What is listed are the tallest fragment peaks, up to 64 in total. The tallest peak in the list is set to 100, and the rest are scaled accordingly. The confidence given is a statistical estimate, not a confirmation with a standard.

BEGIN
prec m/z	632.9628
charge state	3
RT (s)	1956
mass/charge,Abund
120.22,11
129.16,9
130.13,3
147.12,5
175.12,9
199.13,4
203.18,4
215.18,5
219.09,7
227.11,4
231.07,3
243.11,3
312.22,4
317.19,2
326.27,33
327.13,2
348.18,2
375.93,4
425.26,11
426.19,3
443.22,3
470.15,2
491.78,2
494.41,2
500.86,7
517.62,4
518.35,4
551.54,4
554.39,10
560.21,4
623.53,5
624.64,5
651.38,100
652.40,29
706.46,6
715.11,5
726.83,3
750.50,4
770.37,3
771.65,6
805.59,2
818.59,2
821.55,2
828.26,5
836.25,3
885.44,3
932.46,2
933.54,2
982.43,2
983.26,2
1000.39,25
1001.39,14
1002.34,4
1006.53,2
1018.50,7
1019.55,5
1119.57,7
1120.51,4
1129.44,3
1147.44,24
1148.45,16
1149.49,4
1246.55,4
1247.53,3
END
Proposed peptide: SSIHSEEDDFVPELHR, probability 0.99
Modifications: none; Chemical formula: C81H121N23O30; Calculated mass: 1895.8650 Da; Precursor mass error: +0.8 ppm; Share of listed intensity explained: 68%; Bonds covered: 8 of 15; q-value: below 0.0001; From protein: Rho GTPase-activating protein 32 (Arhgap32, Q811P8); Protein's organism: Mus musculus; Precursor neutral mass: 1895.867 Da; Stretches of unproven order: S1-I3, H4-E7, E13-L14, H15-R16
Fragment ions:
mz,ion
312.22,y(2)+
554.39,y(4)+
651.38,y(5)+
326.27,y(5)++
750.50,y(6)+
805.59,y(13)++
770.37,b(7)+
885.44,b(8)+
443.22,b(8)++
1000.39,b(9)+
500.86,b(9)++
1147.44,b(10)+
1246.55,b(11)+
982.43,b(9)-H2O+
1129.44,b(10)-H2O+
147.12,a(2)+
175.12,y(1)+ or b(2)+
425.26,y(3)+ or b(4)+
120.22,immonium F
652.40,y(5)+ M+1
1001.39,b(9)+ M+1
1148.45,b(10)+ M+1
1247.53,b(11)+ M+1

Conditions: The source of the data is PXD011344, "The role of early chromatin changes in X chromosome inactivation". The sample was taken from Mus musculus. The sample: strain: TX1072 female embryonic stem cell line or derived clone; material: embryonic stem cell nuclear extract; extract: anti-FLAG immunoprecipitation, on-bead digest. Protein cleavage by trypsin. Fragmentation was carried out by HCD, with Orbitrap Fusion as the instrument. Fragment tolerance: 0.5 m/z.